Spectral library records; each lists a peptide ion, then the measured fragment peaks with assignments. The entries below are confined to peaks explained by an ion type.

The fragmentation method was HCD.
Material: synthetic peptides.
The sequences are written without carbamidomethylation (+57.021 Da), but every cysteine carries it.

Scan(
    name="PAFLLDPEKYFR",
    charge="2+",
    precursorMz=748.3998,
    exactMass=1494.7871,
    peak_list={120.08: (74, "immonium F"), 141.10: (151, "a2"), 169.10: (403, "b2"), 175.12: (54, "y1"), 191.12: (18, "internal AF-CO"), 219.11: (38, "internal AF"), 227.10: (23, "internal PE"), 233.16: (72, "internal FL-CO"), 261.16: (59, "internal FL"), 288.17: (12, "a3"), 316.17: (403, "b3"), 322.19: (18, "y2"), 332.20: (25, "internal AFL"), 342.20: (16, "internal LLD"), 355.20: (36, "internal PEK"), 401.25: (93, "a4"), 420.22: (46, "y6++"), 429.25: (82, "b4"), 477.73: (10, "y7++"), 485.25: (32, "y3"), 489.27: (13, "internal FLLD"), 514.34: (18, "a5"), 518.26: (33, "internal PEKY"), 542.33: (11, "b5"), 590.82: (12, "y9++"), 613.35: (111, "y4"), 657.36: (23, "b6"), 664.36: (18, "y10++"), 665.33: (15, "internal PEKYF"), 742.39: (17, "y5"), 821.43: (17, "y6-H2O"), 822.41: (75, "y6-NH3"), 839.44: (999, "y6"), 936.45: (11, "y7-H2O"), 937.44: (21, "y7-NH3"), 954.47: (130, "y7"), 1067.55: (132, "y8"), 1180.64: (72, "y9"), 1327.70: (47, "y10"), 1398.74: (24, "y11")}
)
Posterior probability: 99%

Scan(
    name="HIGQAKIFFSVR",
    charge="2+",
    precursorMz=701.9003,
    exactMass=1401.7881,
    peak_list={110.07: (116, "immonium H"), 175.12: (88, "y1"), 223.16: (553, "a2"), 242.18: (23, "internal KI"), 251.15: (591, "b2"), 290.16: (31, "b3-H2O"), 308.17: (39, "b3"), 361.22: (22, "y3"), 408.23: (20, "a4"), 436.23: (70, "b4"), 507.27: (66, "b5"), 508.28: (41, "y4"), 576.83: (160, "y10++"), 633.37: (371, "y11++"), 635.36: (70, "b6"), 655.36: (112, "y5"), 730.43: (18, "b7-H2O"), 768.43: (109, "y6"), 896.53: (126, "y7"), 967.57: (114, "y8"), 1095.63: (62, "y9"), 1135.62: (42, "y10-NH3"), 1152.65: (999, "y10"), 1228.68: (24, "b11"), 1265.73: (82, "y11")}
)
Posterior probability: 99%

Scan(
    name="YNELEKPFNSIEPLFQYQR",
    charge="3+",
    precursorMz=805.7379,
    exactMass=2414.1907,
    peak_list={102.05: (36, "immonium E"), 120.08: (199, "immonium F"), 136.08: (590, "immonium Y"), 158.09: (31, "y1-NH3"), 173.13: (41, "internal SI-CO"), 175.12: (184, "y1"), 183.15: (222, "internal PL-CO"), 201.12: (40, "internal SI"), 202.08: (29, "internal NS"), 211.14: (128, "internal PL"), 215.14: (61, "internal EL-CO"), 216.10: (32, "internal NE-CO"), 217.13: (91, "internal PF-CO"), 225.12: (23, "internal EL-H2O"), 226.08: (30, "internal NE-H2O"), 240.13: (136, "internal EK-H2O"), 243.13: (40, "internal EL"), 244.09: (81, "internal NE"), 245.13: (63, "internal PF"), 250.12: (52, "a2"), 258.14: (37, "internal EK"), 261.09: (116, "b2-NH3"), 276.13: (81, "internal FQ"), 278.11: (263, "b2"), 286.15: (65, "y2-NH3"), 292.13: (60, "internal QY"), 303.18: (58, "y2"), 339.16: (25, "internal NEL-H2O"), 357.18: (66, "internal NEL"), 358.21: (41, "internal PLF"), 359.17: (122, "internal PFN"), 372.18: (21, "internal ELE"), 389.22: (21, "internal LFQ"), 390.13: (72, "b3-NH3"), 407.16: (229, "b3"), 446.20: (118, "internal PFNS"), 449.22: (52, "y3-NH3"), 466.24: (112, "y3"), 476.25: (48, "y7++"), 486.27: (53, "internal PLFQ"), 487.26: (22, "internal EPLF"), 520.24: (51, "b4"), 559.26: (23, "b9-H2O++"), 577.28: (50, "y4-NH3"), 594.30: (190, "y4"), 632.25: (25, "b5-NH3"), 688.33: (47, "internal PFNSIE"), 724.35: (29, "y5-NH3"), 741.37: (428, "y5"), 854.45: (192, "y6"), 951.50: (999, "y7"), 1062.53: (87, "y8-H2O"), 1063.52: (31, "y8-NH3"), 1080.55: (284, "y8"), 1193.63: (46, "y9"), 1204.56: (24, "b10-H2O"), 1280.66: (26, "y10"), 1638.82: (58, "y13")}
)
Posterior probability: 99%

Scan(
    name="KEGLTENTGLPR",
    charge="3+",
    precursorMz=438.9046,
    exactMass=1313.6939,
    peak_list={136.59: (73, "y2++"), 143.12: (31, "internal GL-CO"), 171.11: (25, "internal GL"), 175.12: (72, "y1"), 187.07: (23, "internal EG"), 188.10: (29, "internal NT-CO"), 213.09: (25, "internal TE-H2O"), 216.10: (49, "internal NT"), 231.10: (51, "internal TE"), 240.13: (75, "b2-H2O"), 255.14: (92, "y2-NH3"), 258.14: (48, "b2"), 263.16: (49, "y5-H2O++"), 272.17: (735, "y2"), 300.16: (21, "internal EGL"), 315.17: (21, "b3"), 320.18: (170, "y6-H2O++"), 345.14: (25, "internal TEN"), 385.25: (188, "y3"), 401.20: (26, "internal EGLT"), 411.22: (24, "b4-NH3"), 428.71: (41, "b8-NH3++"), 432.90: (325, "p-H2O+++"), 433.23: (412, "p-NH3+++"), 435.23: (37, "y8-H2O++"), 435.72: (32, "y8-NH3++"), 437.22: (75, "b8++"), 442.28: (999, "y4"), 456.72: (34, "b9-H2O++"), 501.30: (31, "a5"), 511.29: (229, "b5-H2O"), 525.32: (38, "y5-H2O"), 529.30: (203, "b5"), 543.32: (331, "y5"), 630.35: (27, "a6"), 639.36: (172, "y6-H2O"), 657.37: (216, "y6"), 658.34: (271, "b6"), 754.38: (26, "b7-H2O"), 755.35: (60, "b7-NH3"), 768.40: (41, "y7-H2O"), 769.39: (57, "y7-NH3"), 772.38: (244, "b7"), 869.45: (41, "y8-H2O"), 870.44: (36, "y8-NH3"), 913.42: (90, "b9-NH3"), 930.45: (37, "b9")}
)
Posterior probability: 99%